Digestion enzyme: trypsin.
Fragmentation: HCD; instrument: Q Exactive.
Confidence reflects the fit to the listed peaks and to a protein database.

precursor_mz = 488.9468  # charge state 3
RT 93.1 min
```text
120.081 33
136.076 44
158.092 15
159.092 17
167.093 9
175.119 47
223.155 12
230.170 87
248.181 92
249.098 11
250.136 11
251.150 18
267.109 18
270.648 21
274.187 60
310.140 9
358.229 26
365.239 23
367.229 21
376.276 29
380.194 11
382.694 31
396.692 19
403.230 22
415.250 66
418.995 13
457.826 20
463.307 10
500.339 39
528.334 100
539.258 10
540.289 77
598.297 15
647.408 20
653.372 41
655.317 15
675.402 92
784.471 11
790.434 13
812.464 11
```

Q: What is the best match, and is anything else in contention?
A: [+229.1629]-QGIFHIHEVR
How sure: 0.99
Next best: -

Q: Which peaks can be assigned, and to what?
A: b3 (528.334), b4 (675.402), intact tag (230.170), y4 (540.289), b2 (415.250), y2 (274.187), y1 (175.119), y5 (653.372), a3 (500.339), F immonium (120.081), b1 (358.229), y3 (403.230), y4++ (270.648), a4 (647.408), int. HI (251.150), int. HE (267.109), y1-NH3 (158.092), y6 (790.434), int. HI-CO (223.155), a5 (784.471), b5 (812.464), int. IHE (380.194), int. HE-H2O (249.098)

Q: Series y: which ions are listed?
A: y1, y2, y3, y4, y5 and y6.

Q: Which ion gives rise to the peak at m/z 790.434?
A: Assignment for m/z 790.434: y6, i.e. the last 6 residues (HIHEVR), charge 1+.

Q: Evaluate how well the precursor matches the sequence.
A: The theoretical m/z is 488.9473, which gives an error of -1.0 ppm.

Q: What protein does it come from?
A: Acyl-coenzyme A thioesterase 9, mitochondrial (ACOT9, Q9Y305), residues 32 to 41.